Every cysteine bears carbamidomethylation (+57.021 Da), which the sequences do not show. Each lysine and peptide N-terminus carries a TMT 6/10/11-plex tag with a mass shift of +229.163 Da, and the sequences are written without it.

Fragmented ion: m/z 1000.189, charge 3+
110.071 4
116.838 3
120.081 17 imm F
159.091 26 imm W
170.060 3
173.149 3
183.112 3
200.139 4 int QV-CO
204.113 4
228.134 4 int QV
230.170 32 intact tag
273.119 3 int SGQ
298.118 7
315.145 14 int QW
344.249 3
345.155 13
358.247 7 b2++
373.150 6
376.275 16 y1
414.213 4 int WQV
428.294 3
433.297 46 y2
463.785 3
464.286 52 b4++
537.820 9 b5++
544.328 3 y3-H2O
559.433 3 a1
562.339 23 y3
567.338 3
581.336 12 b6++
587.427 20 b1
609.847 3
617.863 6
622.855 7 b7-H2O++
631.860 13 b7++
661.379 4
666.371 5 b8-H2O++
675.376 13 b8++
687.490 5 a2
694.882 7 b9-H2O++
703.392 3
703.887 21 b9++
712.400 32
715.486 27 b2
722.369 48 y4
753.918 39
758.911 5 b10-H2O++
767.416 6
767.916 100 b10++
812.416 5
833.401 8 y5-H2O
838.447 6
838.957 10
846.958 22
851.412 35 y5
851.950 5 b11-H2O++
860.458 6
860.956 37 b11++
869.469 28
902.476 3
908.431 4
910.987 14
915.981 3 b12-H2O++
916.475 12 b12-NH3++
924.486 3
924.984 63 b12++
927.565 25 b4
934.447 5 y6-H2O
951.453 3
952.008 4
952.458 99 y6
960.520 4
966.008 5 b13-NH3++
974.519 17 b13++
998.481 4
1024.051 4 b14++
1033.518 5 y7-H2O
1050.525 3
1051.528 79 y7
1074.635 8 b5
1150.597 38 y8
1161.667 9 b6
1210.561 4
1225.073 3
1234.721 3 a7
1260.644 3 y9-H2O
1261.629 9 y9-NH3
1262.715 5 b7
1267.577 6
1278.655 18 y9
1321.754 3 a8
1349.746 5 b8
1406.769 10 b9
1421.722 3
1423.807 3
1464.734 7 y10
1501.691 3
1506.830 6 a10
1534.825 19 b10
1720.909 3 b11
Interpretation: KQPDFSTSGQWQVVTECEGK
Match probability: 0.99
Calculated monoisotopic mass: 2997.5475 Da
Explained intensity: 79%
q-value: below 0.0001
Taxon: Mus musculus
Observed mass: 2997.545 Da

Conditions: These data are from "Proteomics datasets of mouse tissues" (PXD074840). The sample comes from Mus musculus. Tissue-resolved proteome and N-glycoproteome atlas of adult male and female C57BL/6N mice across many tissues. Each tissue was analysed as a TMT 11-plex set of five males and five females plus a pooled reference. Sample conditions: strain: C57BL/6N; sex: male and female mixed in TMT set. The proteins were cleaved with trypsin. The mass spectrometer used was Orbitrap Exploris 240, with HCD as the fragmentation method.